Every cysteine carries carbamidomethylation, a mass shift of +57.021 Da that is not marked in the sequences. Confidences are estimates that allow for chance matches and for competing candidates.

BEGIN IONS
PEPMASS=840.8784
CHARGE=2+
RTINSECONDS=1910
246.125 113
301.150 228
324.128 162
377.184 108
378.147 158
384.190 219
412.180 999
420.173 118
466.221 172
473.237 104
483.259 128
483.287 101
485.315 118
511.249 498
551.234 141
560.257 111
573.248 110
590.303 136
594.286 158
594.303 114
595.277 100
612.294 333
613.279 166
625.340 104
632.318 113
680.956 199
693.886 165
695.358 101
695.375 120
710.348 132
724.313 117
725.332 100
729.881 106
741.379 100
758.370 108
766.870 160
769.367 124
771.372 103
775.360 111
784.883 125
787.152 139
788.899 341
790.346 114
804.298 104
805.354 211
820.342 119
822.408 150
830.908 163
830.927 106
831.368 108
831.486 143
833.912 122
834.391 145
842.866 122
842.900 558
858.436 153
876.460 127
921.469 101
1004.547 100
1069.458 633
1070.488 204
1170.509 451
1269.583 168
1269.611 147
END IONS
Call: [Delta:H(2)C(2)]-AGEQVTYTCATYYK
ID confidence: 35%
Close rivals: none
Precursor neutral mass: 1679.742 Da
Explained peaks: 412.180 b_4, 473.237 y_3, 511.249 b_5, 594.286 b_6-18, 595.277 b_6-17, 612.294 b_6, 775.360 b_7, 805.354 y_6, 1069.458 y_8, 1170.509 y_9, 1269.583 y_10

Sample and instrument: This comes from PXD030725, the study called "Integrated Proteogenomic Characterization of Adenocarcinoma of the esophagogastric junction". The sample was prepared from Homo sapiens. Recorded for this sample: material: esophagogastric junction tissue. Peptides were produced with trypsin as the protease. Measured on autoflex.